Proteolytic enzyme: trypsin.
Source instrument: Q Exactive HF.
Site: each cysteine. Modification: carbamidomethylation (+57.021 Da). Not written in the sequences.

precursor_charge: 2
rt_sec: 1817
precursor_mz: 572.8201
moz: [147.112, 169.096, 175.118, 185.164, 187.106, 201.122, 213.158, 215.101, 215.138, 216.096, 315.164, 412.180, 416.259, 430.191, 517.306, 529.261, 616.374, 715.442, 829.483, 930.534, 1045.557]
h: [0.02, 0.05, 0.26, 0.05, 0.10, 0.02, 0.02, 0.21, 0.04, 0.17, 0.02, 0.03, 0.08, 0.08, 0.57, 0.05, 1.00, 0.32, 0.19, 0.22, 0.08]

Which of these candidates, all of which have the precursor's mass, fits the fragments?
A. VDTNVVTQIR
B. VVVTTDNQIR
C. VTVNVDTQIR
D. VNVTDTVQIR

Answer A: VDTNVVTQIR. Matched ions (b and y): 11 for A, 3 for B, 5 for C and 5 for D.

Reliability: secure, 99%
Fragment matches:
y1: 175.118
a2: 187.106
int(VT): 201.122
b2: 215.101
int(TN): 216.096
int(TNV): 315.164
b4-H2O: 412.180
y3: 416.259
b4: 430.191
y4: 517.306
b5: 529.261
y5: 616.374
y6: 715.442
y7: 829.483
y8: 930.534
y9: 1045.557